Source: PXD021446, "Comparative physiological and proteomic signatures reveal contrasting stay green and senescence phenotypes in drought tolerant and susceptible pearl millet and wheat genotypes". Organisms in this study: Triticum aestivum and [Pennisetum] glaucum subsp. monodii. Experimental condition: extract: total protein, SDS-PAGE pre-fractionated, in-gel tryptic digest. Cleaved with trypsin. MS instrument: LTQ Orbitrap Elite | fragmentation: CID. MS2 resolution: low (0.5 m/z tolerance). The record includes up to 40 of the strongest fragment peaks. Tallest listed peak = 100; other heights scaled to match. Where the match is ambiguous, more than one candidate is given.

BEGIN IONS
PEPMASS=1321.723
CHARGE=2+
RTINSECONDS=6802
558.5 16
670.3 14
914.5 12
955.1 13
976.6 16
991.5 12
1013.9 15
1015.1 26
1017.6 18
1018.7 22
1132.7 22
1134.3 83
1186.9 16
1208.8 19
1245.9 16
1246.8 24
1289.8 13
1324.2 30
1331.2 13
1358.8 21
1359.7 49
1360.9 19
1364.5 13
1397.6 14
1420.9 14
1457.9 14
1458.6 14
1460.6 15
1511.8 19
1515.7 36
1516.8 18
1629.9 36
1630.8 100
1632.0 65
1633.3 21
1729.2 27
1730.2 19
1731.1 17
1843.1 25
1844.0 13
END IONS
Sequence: LNPLSYLLVDGVLIDGDASQTAIVR 0.90
PTMs: none | Chemical formula: C118H196N30O38 | Monoisotopic mass: 2641.4327 Da | Bonds covered: 7 of 24 | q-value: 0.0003 | Protein match: O-methyltransferase domain-containing protein (LOC123128976, A0A3B6NXM6) | Location: 97-121 | Precursor neutral mass: 2641.431 Da | Residues the ladder does not order: L1-L8, D10-G11, G16-R25
Peak assignments:
1629.9	y16
1729.2	y17
1132.7	y11
1358.8	y13
1730.2	y17 iso1
1017.6	y10
1245.9	y12
1013.9	b9
670.3	b6-H2O
1457.9	y14
914.5	b8